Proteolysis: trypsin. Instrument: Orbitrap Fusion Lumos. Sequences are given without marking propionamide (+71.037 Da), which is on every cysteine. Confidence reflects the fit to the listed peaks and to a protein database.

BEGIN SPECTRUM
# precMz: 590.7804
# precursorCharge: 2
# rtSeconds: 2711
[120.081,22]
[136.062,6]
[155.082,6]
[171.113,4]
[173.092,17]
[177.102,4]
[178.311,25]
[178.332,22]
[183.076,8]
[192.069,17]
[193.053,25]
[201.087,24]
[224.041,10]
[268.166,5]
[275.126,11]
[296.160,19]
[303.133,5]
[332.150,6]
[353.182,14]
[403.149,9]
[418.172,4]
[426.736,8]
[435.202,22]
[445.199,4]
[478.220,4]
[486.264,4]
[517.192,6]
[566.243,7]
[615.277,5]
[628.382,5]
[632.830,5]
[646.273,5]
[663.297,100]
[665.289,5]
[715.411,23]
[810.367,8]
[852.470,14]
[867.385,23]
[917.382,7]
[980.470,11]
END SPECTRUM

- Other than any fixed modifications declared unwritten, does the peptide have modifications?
  Modifications to report: none.

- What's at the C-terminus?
  K, that is, lysine.

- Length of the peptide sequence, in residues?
  Its length is 10 residues.

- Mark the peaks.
  - 120.081: imm(F)
- 171.113: internal LG
- 173.092: a2
- 183.076: b2-H2O
- 201.087: b2
- 296.160: b3-H2O
- 332.150: y5++
- 353.182: b4-H2O
- 403.149: internal PMC
- 418.172: y3-NH3
- 435.202: y3
- 517.192: internal PMCN
- 566.243: y4
- 646.273: y5-NH3
- 663.297: y5
- 810.367: y6
- 867.385: y7
- 980.470: y8

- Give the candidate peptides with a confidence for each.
  EALGFPMCNK
Estimated probability: 0.99

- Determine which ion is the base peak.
  The peak at m/z 663.297 belongs to y5, i.e. the last 5 residues (PMCNK), charge 1+.

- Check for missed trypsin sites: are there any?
  No site was missed.